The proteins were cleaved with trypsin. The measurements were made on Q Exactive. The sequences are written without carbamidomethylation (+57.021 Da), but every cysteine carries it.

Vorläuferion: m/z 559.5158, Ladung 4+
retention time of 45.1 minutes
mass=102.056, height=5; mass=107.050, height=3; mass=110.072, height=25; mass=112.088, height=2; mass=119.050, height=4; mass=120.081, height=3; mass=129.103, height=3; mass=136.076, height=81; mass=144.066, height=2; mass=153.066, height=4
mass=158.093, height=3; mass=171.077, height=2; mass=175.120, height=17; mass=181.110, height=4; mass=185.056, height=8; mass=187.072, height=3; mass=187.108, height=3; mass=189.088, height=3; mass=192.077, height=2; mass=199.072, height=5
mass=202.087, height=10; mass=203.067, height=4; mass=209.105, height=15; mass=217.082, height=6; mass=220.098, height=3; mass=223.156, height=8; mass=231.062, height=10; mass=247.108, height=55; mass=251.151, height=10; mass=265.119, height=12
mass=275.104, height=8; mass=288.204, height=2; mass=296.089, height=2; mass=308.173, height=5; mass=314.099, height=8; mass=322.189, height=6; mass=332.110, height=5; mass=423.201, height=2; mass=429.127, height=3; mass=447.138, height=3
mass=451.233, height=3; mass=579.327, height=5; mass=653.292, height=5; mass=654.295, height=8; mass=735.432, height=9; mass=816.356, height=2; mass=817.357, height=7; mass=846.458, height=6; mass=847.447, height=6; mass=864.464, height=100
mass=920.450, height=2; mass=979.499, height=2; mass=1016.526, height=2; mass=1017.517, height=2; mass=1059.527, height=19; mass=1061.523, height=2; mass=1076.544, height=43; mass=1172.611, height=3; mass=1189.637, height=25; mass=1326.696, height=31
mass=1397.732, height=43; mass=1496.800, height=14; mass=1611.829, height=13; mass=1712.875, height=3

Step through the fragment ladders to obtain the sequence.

Precursor m/z 559.5158, charge 4+, neutral mass 2234.034 Da.

y series, C-terminal end first, starting from the mass of water plus a proton (19.018):
y1 175.120: +156.102 = R
y2 288.204: +113.084 = L/I
y4 579.327: +291.123 = a gap (could be Q + Y, in either order)
y5 735.432: +156.105 = R
y6 864.464: +129.032 = E
y7 979.499: +115.035 = D
y8 1076.544: +97.045 = P
y9 1189.637: +113.093 = L/I
y10 1326.696: +137.059 = H
y11 1397.732: +71.036 = A
y12 1496.800: +99.068 = V
y13 1611.829: +115.029 = D
y14 1712.875: +101.046 = T
Whole peptide (MH+) minus the last y ion: 522.17 = a gap of unknown composition

Together the steps give <gap 522.17>TDVAHLPDER<gap 291.123>LR, with each open stretch written as its mass. Read L as L or I.

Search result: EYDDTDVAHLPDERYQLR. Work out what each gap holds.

522.17 Da is EYDD, whose residues add up to 522.160.
291.123 Da is YQ, whose residues add up to 291.122.
Calculated mass 2234.024 Da; observed 2234.034 Da.

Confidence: 0.99
Identified fragments:
  102.06 a1
  110.07 H immonium
  112.09 R-NH3 immonium
  136.08 Y immonium
  158.09 y1-NH3
  175.12 y1
  181.11 int(AH-CO)
  189.09 int(DT-CO)
  199.07 int(DT-H2O)
  203.07 int(DD-CO)
  209.11 int(AH)
  217.08 int(DT)
  223.16 int(HL-CO)
  231.06 int(DD)
  251.15 int(HL)
  265.12 a2
  275.10 b2-H2O
  288.20 y2
  308.17 int(VAH)
  314.10 int(DDT-H2O)
  322.19 int(AHL)
  332.11 int(DDT)
  423.20 int(DVAH)
  447.14 int(DDTD)
  579.33 y4
  735.43 y5
  846.46 y6-H2O
  847.45 y6-NH3
  864.46 y6
  979.50 y7
  1059.53 y8-NH3
  1076.54 y8
  1172.61 y9-NH3
  1189.64 y9
  1326.70 y10
  1397.73 y11
  1496.80 y12
  1611.83 y13
  1712.88 y14